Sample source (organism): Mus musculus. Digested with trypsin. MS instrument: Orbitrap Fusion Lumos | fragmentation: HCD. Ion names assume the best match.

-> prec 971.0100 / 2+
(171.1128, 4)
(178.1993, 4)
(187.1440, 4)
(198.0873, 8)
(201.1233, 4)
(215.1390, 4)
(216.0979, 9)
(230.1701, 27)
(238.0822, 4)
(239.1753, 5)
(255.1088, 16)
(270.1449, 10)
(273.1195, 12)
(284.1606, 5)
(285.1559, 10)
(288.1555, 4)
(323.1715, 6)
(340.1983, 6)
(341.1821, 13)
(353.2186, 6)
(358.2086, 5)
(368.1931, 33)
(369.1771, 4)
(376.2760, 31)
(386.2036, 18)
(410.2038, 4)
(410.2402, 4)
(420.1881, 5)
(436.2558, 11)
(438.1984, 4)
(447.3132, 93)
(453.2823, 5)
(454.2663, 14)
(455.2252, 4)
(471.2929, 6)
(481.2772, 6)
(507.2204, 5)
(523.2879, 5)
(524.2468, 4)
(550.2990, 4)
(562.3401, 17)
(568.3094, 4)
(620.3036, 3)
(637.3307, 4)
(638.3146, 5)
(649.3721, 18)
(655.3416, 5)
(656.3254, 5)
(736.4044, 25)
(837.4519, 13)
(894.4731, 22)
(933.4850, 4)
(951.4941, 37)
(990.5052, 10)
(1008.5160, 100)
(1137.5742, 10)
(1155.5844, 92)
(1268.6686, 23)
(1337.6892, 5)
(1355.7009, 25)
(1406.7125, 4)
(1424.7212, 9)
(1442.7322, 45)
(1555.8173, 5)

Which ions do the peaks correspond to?
376.2760 is y1 +K[TMT6plex] | 447.3132 is y2 +A | 562.3401 is y3 +D | 649.3721 is y4 +S | 736.4044 is y5 +S | 837.4519 is y6 +T | 894.4731 is y7 +G | 951.4941 is y8 +G | 1008.5160 is y9 +G | 1155.5844 is y10 +F | 1268.6686 is y11 +L | 1355.7009 is y12 +S | 1442.7322 is y13 +S | 1555.8173 is y14 +I | 171.1128 is b2 +LG | 285.1559 is b3 +N | 386.2036 is b4 +T | 933.4850 is y8-H2O | 990.5052 is y9-H2O | 1137.5742 is y10-H2O | 1337.6892 is y12-H2O | 1424.7212 is y13-H2O | 368.1931 is b4-H2O | 369.1771 is b4-NH3 | 481.2772 is b5-H2O | 568.3094 is b6-H2O | 655.3416 is b7-H2O | 656.3254 is b7-NH3 | 358.2086 is a4 | 187.1440 is internal TI-CO | 198.0873 is internal NT-H2O | 201.1233 is internal IS | 215.1390 is internal TI | 216.0979 is internal NT | 255.1088 is internal GNT-H2O | 270.1449 is internal ISS-H2O | 273.1195 is internal GNT | 288.1555 is internal ISS | 230.1701 is whole tag

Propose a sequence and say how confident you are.
LGNTISSLFGGGTSSDAK[TMT6plex]
Posterior probability: 0.99

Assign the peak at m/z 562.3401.
The peak at m/z 562.3401 is y3: the last 3 residues (DAK), charge 1+.

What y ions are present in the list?
y1, y2, y3, y4, y5, y6, y7, y8, y9, y10, y11, y12, y13 and y14.